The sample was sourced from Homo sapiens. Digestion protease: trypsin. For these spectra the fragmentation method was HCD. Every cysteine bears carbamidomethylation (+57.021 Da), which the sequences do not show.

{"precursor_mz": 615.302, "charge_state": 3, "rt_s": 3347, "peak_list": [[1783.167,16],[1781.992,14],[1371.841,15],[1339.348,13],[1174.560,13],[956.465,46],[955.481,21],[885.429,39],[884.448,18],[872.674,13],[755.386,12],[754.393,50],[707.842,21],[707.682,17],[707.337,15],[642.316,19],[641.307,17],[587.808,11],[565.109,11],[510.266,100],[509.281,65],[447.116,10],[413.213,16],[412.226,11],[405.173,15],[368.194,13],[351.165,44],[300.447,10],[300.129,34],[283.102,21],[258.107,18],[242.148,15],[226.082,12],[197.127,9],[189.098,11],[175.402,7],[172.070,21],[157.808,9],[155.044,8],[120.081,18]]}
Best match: GNQLQEFAAMLMPHQ(+0.98)K, probability 0.90
Protein's organism: Homo sapiens
Precursor neutral mass: 1842.884 Da
Residues the ladder does not order: G1-N2, Q5-E6, F7-A8, P13-K16
Fragment ions:
F immonium	120.081
b(2)-NH3	155.044
b(2)	172.070
int QL	242.148
int QE	258.107
b(3)-NH3	283.102
b(3)	300.129
int QEF	405.173
b(4)	413.213
y(4)	510.266
y(5)	641.307
y(12)-H2O(2+)	707.337
y(12)-H2O(2+) iso1	707.842
y(6)	754.393
y(7)	885.429
y(8)	956.465
y(10)	1174.560